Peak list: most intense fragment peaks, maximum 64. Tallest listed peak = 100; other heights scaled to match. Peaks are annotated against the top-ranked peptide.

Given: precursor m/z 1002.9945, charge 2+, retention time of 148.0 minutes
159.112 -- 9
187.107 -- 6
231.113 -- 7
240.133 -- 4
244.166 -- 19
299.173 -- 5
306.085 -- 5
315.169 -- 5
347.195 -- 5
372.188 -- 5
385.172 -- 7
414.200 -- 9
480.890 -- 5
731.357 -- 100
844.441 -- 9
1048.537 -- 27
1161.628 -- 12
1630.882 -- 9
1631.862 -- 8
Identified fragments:
y_3 +AEK: 347.195
y_7: 731.357
y_8 +L: 844.441
y_10 +GF: 1048.537
y_11 +I: 1161.628
b_2 +SV: 187.107
b_3 +Q: 315.169
b_4 +G: 372.188
a_2: 159.112
int(QGL): 299.173
int(PGTE): 385.172
int(QGLD): 414.200
Top hit: SVQGLDEDIGFLPGTEAEK
Conf.: good
Theoretical neutral mass: 2003.9688 Da
Error: +2.8 ppm
Matched intensity: 78%
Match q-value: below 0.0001
From protein: PIN domain-containing protein (PA3919, Q9HX94)
Order not fixed by the main ion series: S1-V2, L5-D8, G10-F11, P13-E16, A17-K19

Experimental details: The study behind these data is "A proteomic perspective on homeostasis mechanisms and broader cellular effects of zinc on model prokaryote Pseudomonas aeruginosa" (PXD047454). The material is from Pseudomonas aeruginosa PAO1. Conditions of this sample: material: cells; medium: M9 minimal medium; time: 16 h (mid-log phase). Protein digestion was performed with trypsin. Instrument | Q Exactive.